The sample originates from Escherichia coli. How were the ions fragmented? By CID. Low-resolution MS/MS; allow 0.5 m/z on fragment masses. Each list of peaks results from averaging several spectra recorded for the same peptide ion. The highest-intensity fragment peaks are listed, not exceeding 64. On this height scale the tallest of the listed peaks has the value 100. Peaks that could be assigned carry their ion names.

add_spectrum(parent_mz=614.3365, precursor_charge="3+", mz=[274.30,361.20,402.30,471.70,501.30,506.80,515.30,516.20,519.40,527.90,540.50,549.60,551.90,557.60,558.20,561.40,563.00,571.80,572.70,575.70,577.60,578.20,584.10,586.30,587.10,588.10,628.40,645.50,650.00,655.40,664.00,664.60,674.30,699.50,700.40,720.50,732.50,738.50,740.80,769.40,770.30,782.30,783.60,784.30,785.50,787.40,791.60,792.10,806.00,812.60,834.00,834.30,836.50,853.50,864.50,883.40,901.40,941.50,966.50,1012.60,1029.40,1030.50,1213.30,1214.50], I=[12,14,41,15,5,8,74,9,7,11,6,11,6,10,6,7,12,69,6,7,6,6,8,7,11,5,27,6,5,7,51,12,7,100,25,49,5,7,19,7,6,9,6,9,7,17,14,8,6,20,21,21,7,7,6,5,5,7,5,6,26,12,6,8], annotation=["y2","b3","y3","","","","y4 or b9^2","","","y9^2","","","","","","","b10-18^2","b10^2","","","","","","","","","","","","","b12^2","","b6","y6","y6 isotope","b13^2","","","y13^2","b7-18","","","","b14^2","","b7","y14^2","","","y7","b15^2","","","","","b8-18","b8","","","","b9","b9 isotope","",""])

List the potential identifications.
1. C[Carbamidomethyl]VTPESINQIALLQVR	almost certain, 99%

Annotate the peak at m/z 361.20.
What appears at m/z 361.20 is b3, namely the first 3 residues (CVT), charge 1+.

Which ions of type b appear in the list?
b3, b6, b7, b8, b9, b10, b12, b13, b14 and b15.

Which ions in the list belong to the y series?
y2, y3, y6, y7, y9, y13 and y14.